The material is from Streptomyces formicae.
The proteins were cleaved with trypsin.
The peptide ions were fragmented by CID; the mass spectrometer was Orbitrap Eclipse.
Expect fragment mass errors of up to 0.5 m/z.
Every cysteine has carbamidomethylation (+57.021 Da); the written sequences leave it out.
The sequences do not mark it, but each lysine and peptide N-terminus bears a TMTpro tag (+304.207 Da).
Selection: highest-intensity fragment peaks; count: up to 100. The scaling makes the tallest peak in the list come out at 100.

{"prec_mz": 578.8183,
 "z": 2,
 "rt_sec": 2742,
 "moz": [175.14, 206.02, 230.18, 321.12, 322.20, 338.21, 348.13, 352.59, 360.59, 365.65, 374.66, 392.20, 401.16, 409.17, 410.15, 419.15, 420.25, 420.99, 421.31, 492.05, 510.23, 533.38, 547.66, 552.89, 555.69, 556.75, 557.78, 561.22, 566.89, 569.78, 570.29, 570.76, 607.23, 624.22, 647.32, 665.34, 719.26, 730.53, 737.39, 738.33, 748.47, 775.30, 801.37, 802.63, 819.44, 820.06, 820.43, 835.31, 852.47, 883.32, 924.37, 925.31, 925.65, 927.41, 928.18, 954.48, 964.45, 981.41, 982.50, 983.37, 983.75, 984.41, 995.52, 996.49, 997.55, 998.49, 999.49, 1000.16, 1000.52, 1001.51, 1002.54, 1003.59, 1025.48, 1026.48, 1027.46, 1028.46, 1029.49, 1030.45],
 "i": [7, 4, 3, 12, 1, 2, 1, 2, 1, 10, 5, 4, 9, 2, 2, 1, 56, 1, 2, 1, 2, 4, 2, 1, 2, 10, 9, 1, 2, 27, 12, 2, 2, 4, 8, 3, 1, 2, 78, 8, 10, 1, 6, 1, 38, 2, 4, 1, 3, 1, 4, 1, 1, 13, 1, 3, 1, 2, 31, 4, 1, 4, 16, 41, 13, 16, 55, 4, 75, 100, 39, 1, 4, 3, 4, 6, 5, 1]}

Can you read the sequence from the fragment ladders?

The 2+ precursor ion, m/z 578.8183, has neutral mass 1155.622 Da.

Stepping through the y ions from the C-terminus, beginning from water plus a proton (19.018):
y1 175.14: +156.12 = R
y2 338.21: +163.07 = Y
y ion 624.22: +286.01 = residues not identified by this step
y ion 737.39: +113.17 = L/I
The gap from the last y ion to the whole peptide (MH+) is 419.24, which corresponds to D with the terminal +304.21

b series, reading in from the N-terminus, initial value a proton (1.007):
b1 420.25: +419.24 = D with the terminal +304.21
b2 533.38: +113.13 = L/I
b3 647.32: +113.94 = N
b4 748.47: +101.15 = T
b5 819.44: +70.97 = A
b6 982.50: +163.06 = Y
The gap from the last b ion to the whole peptide (MH+, less water) is 156.12, which corresponds to R

So the match is DINTAYR, and its mass works out to 1155.621 Da. The mass differences alone cannot distinguish L from I.

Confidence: confident
Matched peaks: 175.14 -> y1; 321.12 -> y2-NH3; 338.21 -> y2; 420.25 -> b1; 533.38 -> b2; 569.78 -> precursor-H2O++; 607.23 -> y5-NH3; 624.22 -> y5; 647.32 -> b3; 737.39 -> y6; 738.33 -> y6 13C; 748.47 -> b4; 801.37 -> b5-H2O; 819.44 -> b5; 954.48 -> a6; 982.50 -> b6; 983.37 -> b6 13C